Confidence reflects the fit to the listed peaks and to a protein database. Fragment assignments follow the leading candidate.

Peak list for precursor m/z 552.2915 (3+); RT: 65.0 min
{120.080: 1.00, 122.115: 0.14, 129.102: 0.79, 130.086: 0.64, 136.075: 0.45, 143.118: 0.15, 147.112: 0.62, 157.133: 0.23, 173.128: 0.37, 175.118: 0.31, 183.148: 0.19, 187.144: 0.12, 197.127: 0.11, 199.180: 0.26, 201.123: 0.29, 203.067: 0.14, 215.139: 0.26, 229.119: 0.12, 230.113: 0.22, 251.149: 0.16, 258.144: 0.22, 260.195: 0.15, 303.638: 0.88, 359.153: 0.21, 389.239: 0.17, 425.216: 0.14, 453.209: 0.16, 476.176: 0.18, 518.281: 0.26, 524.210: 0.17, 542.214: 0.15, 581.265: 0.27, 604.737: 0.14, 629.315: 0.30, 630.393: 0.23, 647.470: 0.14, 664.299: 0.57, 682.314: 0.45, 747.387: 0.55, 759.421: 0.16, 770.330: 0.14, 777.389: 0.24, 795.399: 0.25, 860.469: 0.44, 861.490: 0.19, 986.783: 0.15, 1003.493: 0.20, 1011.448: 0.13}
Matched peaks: y1-H2O = 129.10; y1-NH3 = 130.09; y1 = 147.11; b2 = 203.07; y2-H2O = 258.14; internal TQE = 359.15; y3 = 389.24; a4 = 425.22; b4 = 453.21; y4 = 518.28; b5 = 581.27; y5-NH3 = 629.32; b6-H2O = 664.30; b6 = 682.31; y6 = 747.39; b7-H2O = 777.39; b7 = 795.40; y7 = 860.47
Top hit: DSLHQTILTQELEK
Posterior probability: 0.99
Competing matches: none close
Precursor error: -2.8 ppm
Matched intensity: 46%
Cleavages seen: 9 of 13
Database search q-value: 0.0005
Neutral mass: 1653.853 Da
Residues the ladder does not order: D1-S2, L3-H4, T9-Q10, L12-E13

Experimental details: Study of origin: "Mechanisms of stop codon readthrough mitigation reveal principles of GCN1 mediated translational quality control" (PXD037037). The study covers Caenorhabditis elegans and Homo sapiens. Proteins were digested with trypsin. Fragmentation was carried out by HCD, with Q Exactive HF as the instrument.